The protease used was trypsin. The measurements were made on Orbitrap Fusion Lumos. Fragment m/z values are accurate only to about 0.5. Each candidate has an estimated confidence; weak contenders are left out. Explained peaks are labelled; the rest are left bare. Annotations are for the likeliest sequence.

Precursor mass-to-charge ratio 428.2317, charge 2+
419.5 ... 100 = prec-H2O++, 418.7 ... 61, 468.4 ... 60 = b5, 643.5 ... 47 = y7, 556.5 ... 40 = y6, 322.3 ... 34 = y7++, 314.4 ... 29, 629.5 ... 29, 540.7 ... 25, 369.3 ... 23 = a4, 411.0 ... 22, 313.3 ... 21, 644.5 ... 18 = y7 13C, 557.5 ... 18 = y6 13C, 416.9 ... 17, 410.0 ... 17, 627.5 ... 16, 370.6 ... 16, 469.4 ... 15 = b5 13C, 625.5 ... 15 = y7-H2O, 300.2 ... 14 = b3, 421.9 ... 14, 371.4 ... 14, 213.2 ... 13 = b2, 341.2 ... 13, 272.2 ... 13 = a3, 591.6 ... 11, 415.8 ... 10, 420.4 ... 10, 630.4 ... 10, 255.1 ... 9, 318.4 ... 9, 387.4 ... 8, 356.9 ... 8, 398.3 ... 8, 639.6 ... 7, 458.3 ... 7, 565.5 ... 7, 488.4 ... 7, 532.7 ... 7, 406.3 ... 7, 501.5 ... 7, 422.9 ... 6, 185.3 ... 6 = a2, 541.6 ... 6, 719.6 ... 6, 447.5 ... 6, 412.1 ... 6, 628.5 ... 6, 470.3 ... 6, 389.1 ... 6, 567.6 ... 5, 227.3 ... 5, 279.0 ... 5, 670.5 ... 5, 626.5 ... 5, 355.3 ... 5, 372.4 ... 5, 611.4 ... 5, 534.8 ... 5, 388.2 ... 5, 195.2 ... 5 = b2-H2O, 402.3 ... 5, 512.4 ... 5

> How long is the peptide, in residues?
It contains 9 residues.

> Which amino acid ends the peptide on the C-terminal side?
K, lysine.

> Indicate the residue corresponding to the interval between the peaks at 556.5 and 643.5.
Peak-to-peak difference 87.0; matches serine (S), residue mass 87.0.

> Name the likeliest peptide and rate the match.
DPSPAALGK
Match confidence: 85%

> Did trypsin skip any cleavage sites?
Zero missed sites.

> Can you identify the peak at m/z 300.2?
The signal at m/z 300.2 corresponds to b3, namely the first 3 residues (DPS), charge 1+.

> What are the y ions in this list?
y6 and y7.

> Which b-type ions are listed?
b2, b3 and b5.